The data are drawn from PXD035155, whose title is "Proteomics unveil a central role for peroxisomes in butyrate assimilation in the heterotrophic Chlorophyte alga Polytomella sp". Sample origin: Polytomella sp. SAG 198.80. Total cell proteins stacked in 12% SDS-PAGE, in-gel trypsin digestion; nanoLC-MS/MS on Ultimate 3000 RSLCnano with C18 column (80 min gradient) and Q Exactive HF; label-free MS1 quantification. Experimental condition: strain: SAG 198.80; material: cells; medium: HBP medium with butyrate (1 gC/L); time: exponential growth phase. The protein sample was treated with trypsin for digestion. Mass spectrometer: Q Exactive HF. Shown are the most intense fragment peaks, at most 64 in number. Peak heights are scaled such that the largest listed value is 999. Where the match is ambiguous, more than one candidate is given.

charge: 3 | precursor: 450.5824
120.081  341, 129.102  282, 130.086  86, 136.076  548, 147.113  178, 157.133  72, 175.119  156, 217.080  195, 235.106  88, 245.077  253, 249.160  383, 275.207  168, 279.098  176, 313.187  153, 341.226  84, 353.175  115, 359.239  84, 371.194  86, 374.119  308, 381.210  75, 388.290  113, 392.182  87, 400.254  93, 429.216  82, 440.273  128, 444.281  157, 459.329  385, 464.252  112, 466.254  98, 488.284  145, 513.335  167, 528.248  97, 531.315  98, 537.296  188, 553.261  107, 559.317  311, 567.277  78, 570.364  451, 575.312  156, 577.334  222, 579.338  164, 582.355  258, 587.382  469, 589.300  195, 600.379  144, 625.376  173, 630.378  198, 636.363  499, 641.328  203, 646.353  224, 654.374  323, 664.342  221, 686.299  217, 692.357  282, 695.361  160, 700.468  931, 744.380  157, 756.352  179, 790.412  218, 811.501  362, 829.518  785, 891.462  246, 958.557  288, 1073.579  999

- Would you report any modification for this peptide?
  Nope.

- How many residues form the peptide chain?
  Residues: 11.

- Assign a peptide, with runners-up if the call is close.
  - LYDEELQALKK	firm

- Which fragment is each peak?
  147.113 y1, 275.207 y2, 388.290 y3, 459.329 y4, 587.382 y5, 700.468 y6, 829.518 y7, 958.557 y8, 1073.579 y9, 537.296 y9++, 392.182 b3, 129.102 y1-H2O, 130.086 y1-NH3, 570.364 y5-NH3, 811.501 y7-H2O, 249.160 a2, 217.080 int DE-CO, 245.077 int DE, 279.098 int YD, 313.187 int LQA, 371.194 int ELQ, 374.119 int DEE, 136.076 imm Y

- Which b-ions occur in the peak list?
  b3.